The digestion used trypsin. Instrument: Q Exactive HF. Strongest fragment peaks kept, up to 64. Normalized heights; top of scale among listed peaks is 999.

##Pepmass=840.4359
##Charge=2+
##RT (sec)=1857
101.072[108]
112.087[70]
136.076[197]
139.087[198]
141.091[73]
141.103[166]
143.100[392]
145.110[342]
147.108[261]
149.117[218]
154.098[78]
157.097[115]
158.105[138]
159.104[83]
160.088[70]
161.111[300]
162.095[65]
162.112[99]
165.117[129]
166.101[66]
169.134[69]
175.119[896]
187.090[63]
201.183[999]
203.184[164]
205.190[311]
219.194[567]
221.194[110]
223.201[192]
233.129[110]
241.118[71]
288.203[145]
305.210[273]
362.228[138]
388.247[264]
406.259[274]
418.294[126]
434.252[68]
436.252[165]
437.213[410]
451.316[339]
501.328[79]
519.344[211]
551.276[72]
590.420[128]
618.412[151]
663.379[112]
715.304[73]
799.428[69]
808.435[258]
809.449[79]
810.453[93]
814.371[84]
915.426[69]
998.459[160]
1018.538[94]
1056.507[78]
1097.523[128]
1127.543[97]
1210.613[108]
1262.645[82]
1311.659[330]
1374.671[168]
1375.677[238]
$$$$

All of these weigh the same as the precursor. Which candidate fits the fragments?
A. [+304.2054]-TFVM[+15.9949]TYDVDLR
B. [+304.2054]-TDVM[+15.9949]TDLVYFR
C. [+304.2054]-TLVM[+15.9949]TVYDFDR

[+304.2054]-TLVM[+15.9949]TVYDFDR, candidate C.

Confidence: firm, 99%
Fragment ions:
175.119  y1
437.213  y3
406.259  b1
305.210  tag ion
808.435  prec-CH4SO 2+
519.344  b2
136.076  Y immonium
998.459  y8-CH4SO
618.412  b3
1097.523  y9-CH4SO
590.420  a3
1210.613  y10-CH4SO
814.371  y6
501.328  b2-H2O
715.304  y5
112.087  R-NH3 immonium
915.426  y7